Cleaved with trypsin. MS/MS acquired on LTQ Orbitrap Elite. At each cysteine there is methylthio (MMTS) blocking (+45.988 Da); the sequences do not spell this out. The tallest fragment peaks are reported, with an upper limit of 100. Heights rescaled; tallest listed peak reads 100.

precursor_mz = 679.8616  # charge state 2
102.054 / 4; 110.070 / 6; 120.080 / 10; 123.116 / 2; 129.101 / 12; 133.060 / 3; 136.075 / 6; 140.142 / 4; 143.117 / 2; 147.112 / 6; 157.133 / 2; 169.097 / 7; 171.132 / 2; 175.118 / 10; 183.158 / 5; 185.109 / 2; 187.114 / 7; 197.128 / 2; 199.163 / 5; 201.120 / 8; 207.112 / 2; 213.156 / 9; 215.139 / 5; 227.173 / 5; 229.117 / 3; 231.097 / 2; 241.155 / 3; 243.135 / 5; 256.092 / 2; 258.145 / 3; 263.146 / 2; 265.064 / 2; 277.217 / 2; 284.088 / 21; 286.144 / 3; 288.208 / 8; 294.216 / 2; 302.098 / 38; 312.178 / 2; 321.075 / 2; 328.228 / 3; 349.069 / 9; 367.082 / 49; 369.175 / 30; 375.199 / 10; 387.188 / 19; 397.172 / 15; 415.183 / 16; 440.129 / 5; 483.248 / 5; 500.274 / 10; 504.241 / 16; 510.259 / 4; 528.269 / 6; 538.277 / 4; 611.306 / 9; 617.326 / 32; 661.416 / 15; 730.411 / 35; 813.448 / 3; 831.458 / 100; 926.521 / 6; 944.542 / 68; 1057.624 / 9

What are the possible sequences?
EGDILTLLEAER, very high, 99%

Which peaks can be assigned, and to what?
175.118 y1; 375.199 y3; 504.241 y4; 617.326 y5; 730.411 y6; 831.458 y7; 944.542 y8; 1057.624 y9; 302.098 b3; 415.183 b4; 528.269 b5; 813.448 y7-H2O; 284.088 b3-H2O; 397.172 b4-H2O; 510.259 b5-H2O; 611.306 b6-H2O; 102.054 a1; 387.188 a4; 500.274 a5; 197.128 internal LT-H2O; 215.139 internal LT; 229.117 internal DI; 243.135 internal LE